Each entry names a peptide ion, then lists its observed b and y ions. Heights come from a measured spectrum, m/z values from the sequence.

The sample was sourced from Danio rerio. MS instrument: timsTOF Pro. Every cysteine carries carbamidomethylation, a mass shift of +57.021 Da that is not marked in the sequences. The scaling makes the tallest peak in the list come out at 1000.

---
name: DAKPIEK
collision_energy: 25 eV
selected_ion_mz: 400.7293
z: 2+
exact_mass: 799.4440
m_z: [276.155, 315.166, 389.239, 412.219, 486.292, 525.303, 614.387, 654.346, 685.424]
rel_int: [351, 257, 270, 236, 574, 196, 1000, 230, 74]
label: ["y2", "b3", "y3", "b4", "y4", "b5", "y5", "b6", "y6"]

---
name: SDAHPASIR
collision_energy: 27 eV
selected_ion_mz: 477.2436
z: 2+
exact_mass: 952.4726
m_z: [288.203, 375.235, 411.162, 446.272, 508.215, 543.325, 579.252, 666.284, 680.384, 751.421, 866.448]
rel_int: [59, 39, 234, 67, 27, 1000, 67, 12, 109, 110, 26]
label: ["y2", "y3", "b4", "y4", "b5", "y5", "b6", "b7", "y6", "y7", "y8"]

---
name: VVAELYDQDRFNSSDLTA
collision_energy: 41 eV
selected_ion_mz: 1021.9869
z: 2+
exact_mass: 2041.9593
m_z: [191.103, 199.144, 270.181, 304.187, 399.224, 419.214, 506.246, 512.308, 593.278, 675.371, 707.321, 790.398, 854.389, 918.457, 1010.490, 1033.484, 1125.517, 1253.576, 1368.603, 1450.696]
rel_int: [368, 809, 147, 691, 588, 485, 500, 971, 1000, 985, 397, 456, 574, 427, 338, 162, 132, 441, 647, 515]
label: ["y2", "b2", "b3", "y3", "b4", "y4", "y5", "b5", "y6", "b6", "y7", "b7", "y8", "b8", "y9", "b9", "y10", "y11", "y12", "b12"]

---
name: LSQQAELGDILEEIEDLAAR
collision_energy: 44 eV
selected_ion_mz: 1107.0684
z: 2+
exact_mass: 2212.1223
m_z: [246.156, 317.193, 329.182, 430.277, 457.241, 528.278, 545.304, 657.320, 674.347, 770.404, 787.431, 827.426, 916.473, 942.453, 1045.516, 1055.537, 1158.600, 1168.621, 1271.684, 1297.663, 1386.711, 1426.706, 1443.733]
rel_int: [541, 529, 212, 118, 565, 941, 329, 588, 482, 1000, 341, 106, 235, 494, 447, 118, 129, 341, 376, 518, 518, 447, 412]
label: ["y2", "y3", "b3", "y4", "b4", "b5", "y5", "b6", "y6", "b7", "y7", "b8", "y8", "b9", "y9", "b10", "y10", "b11", "y11", "b12", "y12", "b13", "y13"]

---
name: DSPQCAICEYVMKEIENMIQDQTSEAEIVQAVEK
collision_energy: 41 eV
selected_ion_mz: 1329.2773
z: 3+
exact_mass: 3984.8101
m_z: [428.178, 446.261, 659.245, 673.388, 772.329, 1202.626]
rel_int: [1000, 848, 478, 739, 935, 978]
label: ["b4", "y4", "b6", "y6", "b7", "y11"]

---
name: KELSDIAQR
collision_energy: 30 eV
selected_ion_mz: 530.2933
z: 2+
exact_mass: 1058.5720
m_z: [258.145, 303.178, 371.229, 374.215, 458.261, 487.299, 573.288, 602.326, 686.372, 689.358, 757.409, 802.442, 885.468, 931.484]
rel_int: [134, 166, 111, 196, 64, 364, 232, 202, 47, 1000, 66, 677, 45, 379]
label: ["b2", "y2", "b3", "y3", "b4", "y4", "b5", "y5", "b6", "y6", "b7", "y7", "b8", "y8"]

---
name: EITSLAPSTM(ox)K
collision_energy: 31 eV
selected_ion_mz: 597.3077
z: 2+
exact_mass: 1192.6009
m_z: [243.134, 294.148, 344.182, 395.196, 431.214, 482.228, 544.298, 579.281, 615.335, 650.318, 763.402, 850.434, 951.482]
rel_int: [235, 745, 704, 735, 663, 1000, 102, 775, 92, 847, 92, 408, 102]
label: ["b2", "y2", "b3", "y3", "b4", "y4", "b5", "y5", "b6", "y6", "y7", "y8", "y9"]

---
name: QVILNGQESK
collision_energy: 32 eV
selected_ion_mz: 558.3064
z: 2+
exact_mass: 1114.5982
m_z: [228.134, 234.145, 341.218, 363.187, 454.302, 491.246, 548.267, 625.367, 662.310, 775.394, 888.479, 969.500, 987.547]
rel_int: [250, 526, 141, 58, 58, 192, 994, 83, 699, 628, 1000, 186, 179]
label: ["b2", "y2", "b3", "y3", "b4", "y4", "y5", "b6", "y6", "y7", "y8", "b9", "y9"]

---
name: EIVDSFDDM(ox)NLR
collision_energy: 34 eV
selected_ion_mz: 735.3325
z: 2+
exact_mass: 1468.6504
m_z: [243.134, 288.203, 342.202, 402.246, 457.229, 544.261, 549.281, 664.308, 691.330, 779.335, 926.404, 1013.436, 1128.463, 1227.531, 1340.615]
rel_int: [342, 158, 361, 158, 374, 411, 222, 329, 209, 1000, 196, 354, 196, 70, 63]
label: ["b2", "y2", "b3", "y3", "b4", "b5", "y4", "y5", "b6", "y6", "y7", "y8", "y9", "y10", "y11"]

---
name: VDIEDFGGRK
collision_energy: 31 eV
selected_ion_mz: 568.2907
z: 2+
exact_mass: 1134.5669
m_z: [215.103, 328.187, 360.235, 417.257, 457.229, 564.325, 572.256, 679.352, 808.395, 921.479, 989.469, 1036.506]
rel_int: [219, 124, 92, 521, 62, 746, 70, 584, 1000, 362, 76, 165]
label: ["b2", "b3", "y3", "y4", "b4", "y5", "b5", "y6", "y7", "y8", "b9", "y9"]